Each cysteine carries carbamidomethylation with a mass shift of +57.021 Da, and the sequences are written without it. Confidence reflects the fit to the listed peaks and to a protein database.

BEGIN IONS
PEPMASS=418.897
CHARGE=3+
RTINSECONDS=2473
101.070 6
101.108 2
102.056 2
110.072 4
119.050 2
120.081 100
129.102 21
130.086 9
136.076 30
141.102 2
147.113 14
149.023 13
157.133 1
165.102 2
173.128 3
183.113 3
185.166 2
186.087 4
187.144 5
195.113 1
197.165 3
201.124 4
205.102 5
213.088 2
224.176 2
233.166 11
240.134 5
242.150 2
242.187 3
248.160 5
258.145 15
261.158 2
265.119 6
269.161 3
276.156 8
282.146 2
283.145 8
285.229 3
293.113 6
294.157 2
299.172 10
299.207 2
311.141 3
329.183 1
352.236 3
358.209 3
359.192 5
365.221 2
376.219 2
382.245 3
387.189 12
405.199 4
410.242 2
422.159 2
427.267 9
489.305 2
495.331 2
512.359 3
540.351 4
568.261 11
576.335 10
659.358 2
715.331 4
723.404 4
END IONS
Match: KLQGLFYEEK
Match probability: 0.99
Not ruled out: none
Chemical formula: C59H91N13O17 | Monoisotopic mass: 1253.6656 Da | Cleavages seen: 7 of 9 | Measured neutral mass: 1253.669 Da | Residues the ladder does not order: K1-L2, Q3-G4
Ions assigned:
immonium F 120.081
immonium Y 136.076
y1-18 129.102
y2-18 258.145
y1 147.113
y3-18 387.189
y4 568.261
internal LQG 299.172
y1-17 130.086
b4 427.267
y2 276.156
internal FY-28 283.145
internal YE 293.113
immonium Q 101.070
internal YE-28 265.119
b5 540.351
y5 715.331
internal QG 186.087
y3 405.199
internal FY 311.141
b2 242.187
a5 512.359
b3-18 352.236
b4-17 410.242
internal LQ 242.150
immonium E 102.056
b2-18 224.176
a1 101.108
internal YEE 422.159
Probably co-isolated: LFSLQTK [z=2] - y2 248.160, b2 261.158, y3 376.219, y4 489.305, y5 576.335, y6 723.404

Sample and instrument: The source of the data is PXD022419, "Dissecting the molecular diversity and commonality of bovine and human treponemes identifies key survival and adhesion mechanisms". Sample details: material: cell pellet. The proteins underwent trypsin digestion. Instrument used: Q Exactive.